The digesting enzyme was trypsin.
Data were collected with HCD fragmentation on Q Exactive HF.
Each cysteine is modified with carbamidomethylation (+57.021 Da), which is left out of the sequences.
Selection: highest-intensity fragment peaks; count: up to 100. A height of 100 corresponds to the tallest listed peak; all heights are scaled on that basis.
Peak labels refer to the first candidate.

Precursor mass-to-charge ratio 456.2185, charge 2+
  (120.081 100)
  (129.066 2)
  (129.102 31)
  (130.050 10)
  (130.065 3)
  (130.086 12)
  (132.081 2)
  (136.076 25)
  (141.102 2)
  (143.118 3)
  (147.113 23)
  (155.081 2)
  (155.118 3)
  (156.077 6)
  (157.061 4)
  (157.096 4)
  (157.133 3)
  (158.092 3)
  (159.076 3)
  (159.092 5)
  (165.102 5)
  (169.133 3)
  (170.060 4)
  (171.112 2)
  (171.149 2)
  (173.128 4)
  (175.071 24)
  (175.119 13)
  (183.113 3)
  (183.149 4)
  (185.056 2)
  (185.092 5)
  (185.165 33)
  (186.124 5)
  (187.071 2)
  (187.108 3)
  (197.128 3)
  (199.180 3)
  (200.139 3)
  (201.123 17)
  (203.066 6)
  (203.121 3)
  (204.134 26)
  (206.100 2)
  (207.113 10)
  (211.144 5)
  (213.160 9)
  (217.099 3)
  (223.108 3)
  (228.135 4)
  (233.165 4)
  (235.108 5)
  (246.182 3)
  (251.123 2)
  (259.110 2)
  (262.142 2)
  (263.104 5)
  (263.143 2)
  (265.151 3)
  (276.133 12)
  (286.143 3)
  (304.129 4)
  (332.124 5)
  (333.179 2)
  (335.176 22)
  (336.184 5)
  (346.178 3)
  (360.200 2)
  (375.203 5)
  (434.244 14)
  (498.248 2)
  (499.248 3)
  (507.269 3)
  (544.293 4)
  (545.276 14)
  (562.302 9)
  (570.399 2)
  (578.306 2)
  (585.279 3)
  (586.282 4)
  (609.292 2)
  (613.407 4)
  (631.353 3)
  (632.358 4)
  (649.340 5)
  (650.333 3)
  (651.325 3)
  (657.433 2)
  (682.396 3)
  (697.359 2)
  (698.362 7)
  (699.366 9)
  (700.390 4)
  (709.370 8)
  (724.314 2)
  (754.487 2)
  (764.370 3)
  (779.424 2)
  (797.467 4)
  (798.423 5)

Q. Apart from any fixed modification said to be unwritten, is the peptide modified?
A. The answer is no.

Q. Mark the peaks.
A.
147.11: y1
204.13: y2
335.18: y3
434.24: y4
562.30: y5
709.37: y6
203.07: b2
129.10: y1-H2O
130.09: y1-NH3
186.12: y2-H2O
187.11: y2-NH3
545.28: y5-NH3
185.06: b2-H2O
332.12: b3-H2O
175.07: a2
375.20: internal-FQV
120.08: immonium F

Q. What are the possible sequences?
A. DSFQVMGK - 99%

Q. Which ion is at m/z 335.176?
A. The ion y3 gives the peak at m/z 335.176; it corresponds to the last 3 residues (MGK), charge 1+.

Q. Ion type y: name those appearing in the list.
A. y1, y2, y3, y4, y5 and y6.

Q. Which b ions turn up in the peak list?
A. b2.

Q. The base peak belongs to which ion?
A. The m/z 120.081 peak is immonium F, meaning the immonium ion of phenylalanine.